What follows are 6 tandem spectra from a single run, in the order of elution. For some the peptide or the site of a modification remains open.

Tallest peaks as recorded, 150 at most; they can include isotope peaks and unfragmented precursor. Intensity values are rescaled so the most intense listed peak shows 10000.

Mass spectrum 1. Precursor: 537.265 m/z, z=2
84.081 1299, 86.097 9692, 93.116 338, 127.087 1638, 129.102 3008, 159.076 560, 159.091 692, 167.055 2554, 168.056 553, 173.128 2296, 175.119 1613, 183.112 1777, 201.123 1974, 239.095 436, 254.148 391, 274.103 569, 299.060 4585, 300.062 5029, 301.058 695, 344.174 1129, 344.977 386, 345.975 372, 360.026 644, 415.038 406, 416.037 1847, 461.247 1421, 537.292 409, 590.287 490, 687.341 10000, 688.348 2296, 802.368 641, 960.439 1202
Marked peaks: -
Peptide: unidentified

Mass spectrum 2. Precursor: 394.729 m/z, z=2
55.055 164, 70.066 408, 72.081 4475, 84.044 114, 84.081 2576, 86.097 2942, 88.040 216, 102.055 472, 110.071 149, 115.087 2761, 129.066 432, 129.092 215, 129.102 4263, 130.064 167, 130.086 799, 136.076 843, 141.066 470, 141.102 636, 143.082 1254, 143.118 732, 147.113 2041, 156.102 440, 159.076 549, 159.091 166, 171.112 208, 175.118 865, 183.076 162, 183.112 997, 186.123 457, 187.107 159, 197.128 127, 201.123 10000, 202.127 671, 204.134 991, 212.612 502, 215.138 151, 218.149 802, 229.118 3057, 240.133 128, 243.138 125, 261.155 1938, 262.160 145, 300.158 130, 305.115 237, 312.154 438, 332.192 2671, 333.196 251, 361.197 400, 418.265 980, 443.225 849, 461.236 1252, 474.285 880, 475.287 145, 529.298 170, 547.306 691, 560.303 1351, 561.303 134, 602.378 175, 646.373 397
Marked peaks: -
Peptide: unknown

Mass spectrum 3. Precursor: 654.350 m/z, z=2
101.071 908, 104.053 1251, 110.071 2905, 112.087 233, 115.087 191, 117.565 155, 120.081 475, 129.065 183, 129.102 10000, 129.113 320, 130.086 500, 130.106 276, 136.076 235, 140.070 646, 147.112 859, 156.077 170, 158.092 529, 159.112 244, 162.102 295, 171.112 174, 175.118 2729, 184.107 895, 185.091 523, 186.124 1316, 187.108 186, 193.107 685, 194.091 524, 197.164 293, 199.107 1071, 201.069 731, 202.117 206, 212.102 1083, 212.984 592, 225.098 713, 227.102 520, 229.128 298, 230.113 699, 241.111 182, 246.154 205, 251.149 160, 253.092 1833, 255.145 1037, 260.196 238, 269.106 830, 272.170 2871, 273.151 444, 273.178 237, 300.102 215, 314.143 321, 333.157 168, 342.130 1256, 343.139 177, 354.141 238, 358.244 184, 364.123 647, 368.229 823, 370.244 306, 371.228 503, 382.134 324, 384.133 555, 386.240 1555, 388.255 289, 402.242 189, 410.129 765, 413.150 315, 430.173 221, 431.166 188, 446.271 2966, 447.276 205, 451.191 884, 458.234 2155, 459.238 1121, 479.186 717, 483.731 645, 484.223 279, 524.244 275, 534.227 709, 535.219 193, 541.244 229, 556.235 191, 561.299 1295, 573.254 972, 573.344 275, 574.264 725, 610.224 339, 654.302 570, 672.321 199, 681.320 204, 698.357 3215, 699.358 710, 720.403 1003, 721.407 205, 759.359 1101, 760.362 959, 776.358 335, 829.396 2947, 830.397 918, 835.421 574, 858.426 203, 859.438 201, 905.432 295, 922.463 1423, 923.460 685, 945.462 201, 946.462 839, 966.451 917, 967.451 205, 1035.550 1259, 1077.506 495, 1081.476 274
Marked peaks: 147.112 y1, 260.196 y2, 388.255 y3, 720.403 y6, 835.421 y7, 922.463 y8, 1035.550 y9, 386.240 b4, 129.102 y1-H2O, 130.086 y1-NH3, 370.244 y3-H2O, 371.228 y3-NH3, 905.432 y8-NH3, 255.145 b3-H2O, 368.229 b4-H2O, 358.244 a4, 101.071 Imm-Q, 120.081 Imm-F, 130.106 y1-H2O isotope, 721.407 y6 isotope, 923.460 y8 isotope
Peptide: SGKLSDFGQQLK
Assignment confidence: 0.90
Intensity explained: 28%

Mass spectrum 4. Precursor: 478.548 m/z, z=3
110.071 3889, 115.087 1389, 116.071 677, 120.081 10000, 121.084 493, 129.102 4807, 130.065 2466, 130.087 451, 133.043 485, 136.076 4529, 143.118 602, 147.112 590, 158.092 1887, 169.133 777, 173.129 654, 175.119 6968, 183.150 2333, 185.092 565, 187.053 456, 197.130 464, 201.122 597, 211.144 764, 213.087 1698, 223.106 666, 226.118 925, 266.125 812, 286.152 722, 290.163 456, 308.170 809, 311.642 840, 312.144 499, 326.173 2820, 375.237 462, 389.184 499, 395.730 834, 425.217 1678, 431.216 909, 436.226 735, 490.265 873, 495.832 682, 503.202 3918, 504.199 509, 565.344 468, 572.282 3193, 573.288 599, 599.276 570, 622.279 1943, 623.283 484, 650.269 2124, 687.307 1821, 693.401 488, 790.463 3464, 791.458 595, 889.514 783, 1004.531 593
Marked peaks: 175.119 y1, 425.217 y3, 572.282 y4, 687.307 y5, 503.202 b4, 650.269 b5, 158.092 y1-NH3, 133.043 a1, 622.279 a5, 185.092 int PD-CO, 213.087 int PD, 120.081 Imm-F, 136.076 Imm-Y, 121.084 Imm-F isotope, 573.288 y4 isotope, 623.283 a5 isotope
Peptide: C[Carbamidomethyl]ARDFPDFSYR
Assignment confidence: 0.95
Intensity explained: 50%

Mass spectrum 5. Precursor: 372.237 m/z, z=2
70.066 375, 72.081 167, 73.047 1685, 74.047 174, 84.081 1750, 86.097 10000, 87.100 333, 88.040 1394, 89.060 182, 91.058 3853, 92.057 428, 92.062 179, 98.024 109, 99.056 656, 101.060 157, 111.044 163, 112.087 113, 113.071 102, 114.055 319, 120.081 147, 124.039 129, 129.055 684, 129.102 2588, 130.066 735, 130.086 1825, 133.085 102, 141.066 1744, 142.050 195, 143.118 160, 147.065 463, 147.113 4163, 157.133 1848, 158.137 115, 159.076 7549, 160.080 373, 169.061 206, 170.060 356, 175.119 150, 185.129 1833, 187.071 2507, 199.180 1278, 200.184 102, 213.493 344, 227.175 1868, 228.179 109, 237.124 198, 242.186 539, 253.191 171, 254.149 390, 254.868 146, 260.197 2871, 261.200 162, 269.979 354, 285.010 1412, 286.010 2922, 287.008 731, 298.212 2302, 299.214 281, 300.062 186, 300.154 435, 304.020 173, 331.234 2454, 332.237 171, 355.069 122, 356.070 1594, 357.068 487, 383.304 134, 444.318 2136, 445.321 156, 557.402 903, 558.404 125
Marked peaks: 147.113 y1, 260.197 y2, 444.318 y4, 557.402 y5, 187.071 b2, 300.154 b3, 129.102 y1-H2O, 130.086 y1-NH3, 242.186 y2-H2O, 169.061 b2-H2O, 159.076 a2, 157.133 int LA-CO, 185.129 int LA, 199.180 int LL-CO, 227.175 int LL, 298.212 int LAL, 84.081 Imm-K-NH3, 86.097 Imm-L/I, 88.040 Imm-D, 87.100 Imm-L/I isotope, 158.137 int LA-CO isotope, 160.080 a2 isotope, 200.184 int LL-CO isotope, 228.179 int LL isotope, 261.200 y2 isotope, 299.214 int LAL isotope, 445.321 y4 isotope, 558.404 y5 isotope
Peptide: ADLALLK
Assignment confidence: 0.35

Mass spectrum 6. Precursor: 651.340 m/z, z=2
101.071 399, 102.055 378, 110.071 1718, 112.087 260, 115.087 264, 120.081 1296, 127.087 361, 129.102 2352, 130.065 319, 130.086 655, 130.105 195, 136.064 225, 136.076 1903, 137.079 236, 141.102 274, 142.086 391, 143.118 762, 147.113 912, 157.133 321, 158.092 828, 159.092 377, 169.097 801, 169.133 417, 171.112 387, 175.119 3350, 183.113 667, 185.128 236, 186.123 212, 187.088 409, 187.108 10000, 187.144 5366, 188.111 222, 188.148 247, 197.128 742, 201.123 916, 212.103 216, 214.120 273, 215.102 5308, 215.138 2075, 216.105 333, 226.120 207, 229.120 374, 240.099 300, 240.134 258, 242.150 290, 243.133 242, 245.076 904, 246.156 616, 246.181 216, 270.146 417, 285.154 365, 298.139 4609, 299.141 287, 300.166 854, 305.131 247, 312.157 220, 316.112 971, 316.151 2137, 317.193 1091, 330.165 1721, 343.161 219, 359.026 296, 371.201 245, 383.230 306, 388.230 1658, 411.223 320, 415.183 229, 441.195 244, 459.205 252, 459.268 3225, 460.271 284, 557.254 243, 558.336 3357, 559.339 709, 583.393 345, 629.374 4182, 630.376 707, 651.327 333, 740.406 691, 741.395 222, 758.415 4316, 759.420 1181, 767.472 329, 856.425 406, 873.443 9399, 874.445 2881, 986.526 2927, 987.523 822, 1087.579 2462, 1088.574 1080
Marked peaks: 175.119 y1, 246.156 y2, 317.193 y3, 388.230 y4, 459.268 y5, 758.415 y8, 1087.579 y11, 215.102 b2, 158.092 y1-NH3, 300.166 y3-NH3, 371.201 y4-NH3, 740.406 y8-H2O, 741.395 y8-NH3, 187.108 a2, 214.120 int AAA, 285.154 int AAAA, 312.157 int SLE-H2O, 316.112 int EDA, 330.165 int SLE, 102.055 Imm-E, 112.087 Imm-R-NH3, 188.111 a2 isotope, 216.105 b2 isotope, 460.271 y5 isotope, 759.420 y8 isotope, 1088.574 y11 isotope
Peptide: DVSLEDAIAAAAR
Assignment confidence: 0.30
Close rivals: DVSLDEAIAAAAR [0.15]
The order of two neighbouring residues is in doubt.

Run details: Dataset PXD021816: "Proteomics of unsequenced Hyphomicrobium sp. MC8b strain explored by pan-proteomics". Sample source (organism): Hyphomicrobium sp. MC8b. Cell pellets lysed in LDS buffer with bead beating; short SDS-PAGE, single gel band in-gel trypsin digestion; nanoLC C18 90-min gradient on Q Exactive HF, Top20 data-dependent HCD, label-free quantification. Recorded for this sample: strain: MC8b; material: cells; medium: mineral minimal medium; time: exponential phase; genome: PRJEB40967. Peptides were generated by digestion with trypsin. Tandem mass spectra were obtained on Q Exactive HF.